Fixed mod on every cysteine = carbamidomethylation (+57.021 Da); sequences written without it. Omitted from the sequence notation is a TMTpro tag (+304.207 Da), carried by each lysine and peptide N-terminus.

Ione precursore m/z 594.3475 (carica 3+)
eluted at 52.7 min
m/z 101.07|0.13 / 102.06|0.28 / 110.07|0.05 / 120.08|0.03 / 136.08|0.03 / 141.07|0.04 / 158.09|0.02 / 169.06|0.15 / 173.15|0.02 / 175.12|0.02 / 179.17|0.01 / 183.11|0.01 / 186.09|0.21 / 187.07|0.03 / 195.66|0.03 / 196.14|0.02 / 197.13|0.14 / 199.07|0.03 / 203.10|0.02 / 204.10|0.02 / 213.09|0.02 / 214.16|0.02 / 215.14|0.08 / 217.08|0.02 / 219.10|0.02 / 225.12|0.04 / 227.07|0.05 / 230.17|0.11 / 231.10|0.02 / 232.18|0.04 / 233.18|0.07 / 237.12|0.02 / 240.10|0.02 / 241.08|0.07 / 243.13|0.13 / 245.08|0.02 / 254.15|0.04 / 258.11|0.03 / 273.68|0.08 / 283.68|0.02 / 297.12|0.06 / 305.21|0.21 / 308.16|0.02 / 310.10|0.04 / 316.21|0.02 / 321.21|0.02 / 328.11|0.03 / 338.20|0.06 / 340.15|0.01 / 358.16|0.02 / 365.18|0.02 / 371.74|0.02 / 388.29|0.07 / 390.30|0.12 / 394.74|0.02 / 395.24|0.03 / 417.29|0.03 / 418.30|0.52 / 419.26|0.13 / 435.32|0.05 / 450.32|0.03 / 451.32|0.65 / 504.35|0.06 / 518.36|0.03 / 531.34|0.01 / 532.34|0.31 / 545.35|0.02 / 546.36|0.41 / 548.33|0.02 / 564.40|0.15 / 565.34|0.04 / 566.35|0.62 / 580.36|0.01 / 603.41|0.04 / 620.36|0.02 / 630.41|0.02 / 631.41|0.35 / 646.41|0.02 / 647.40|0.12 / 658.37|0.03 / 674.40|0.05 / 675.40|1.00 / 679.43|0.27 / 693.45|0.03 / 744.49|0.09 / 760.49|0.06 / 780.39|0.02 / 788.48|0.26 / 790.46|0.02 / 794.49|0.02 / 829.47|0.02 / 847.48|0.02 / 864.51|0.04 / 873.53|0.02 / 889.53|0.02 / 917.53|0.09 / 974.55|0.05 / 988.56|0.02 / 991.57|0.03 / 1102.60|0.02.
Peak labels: 451.32 (y1 +K) | 566.35 (y2 +D) | 283.68 (y2(2+)) | 679.43 (y3 +L) | 864.51 (y5 +GQ) | 418.30 (b1 +I) | 546.36 (b2 +Q) | 675.40 (b3 +E) | 788.48 (b4 +L) | 917.53 (b5 +E) | 974.55 (b6 +G) | 1102.60 (b7 +Q) | 548.33 (y2-18) | 790.46 (y4-17) | 395.24 (y4-18(2+)) | 847.48 (y5-17) | 658.37 (b3-17) | 390.30 (a1) | 518.36 (a2) | 647.40 (a3) | 760.49 (a4) | 889.53 (a5) | 158.09 (GQ-28 internal) | 169.06 (EG-18 internal) | 186.09 (GQ internal) | 187.07 (EG internal) | 215.14 (EL-28 internal) | 225.12 (EL-18 internal) | 240.10 (QE-18 internal) | 243.13 (EL internal) | 258.11 (QE internal) | 101.07 (imm(Q)) | 102.06 (imm(E)) | 305.21 (cleaved tag)
Possible sequences:
1) IQELEGQLDK | almost certain
Mods: only the fixed ones
Molecular formula: C66[13C]14H135N15[15N]4O25
Mass error: -1.2 ppm
Matched intensity: 65%
Taxon: Homo sapiens
Neutral mass: 1780.021 Da
Order not fixed by the main ion series: none
Further peaks fit a co-eluting peptide: DLIVDQTIEK/3 at m/z 594.69, with 580.36 (y2) | 646.41 (b3) | 693.45 (y3) | 794.49 (y4) | 988.56 (b6)

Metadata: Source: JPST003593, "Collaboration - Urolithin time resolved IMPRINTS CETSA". Sample species: Homo sapiens. Sample details: strain: HEK293; material: cells; fraction: 8. Proteins were digested with trypsin. MS2 spectra: HCD, acquired on Q Exactive.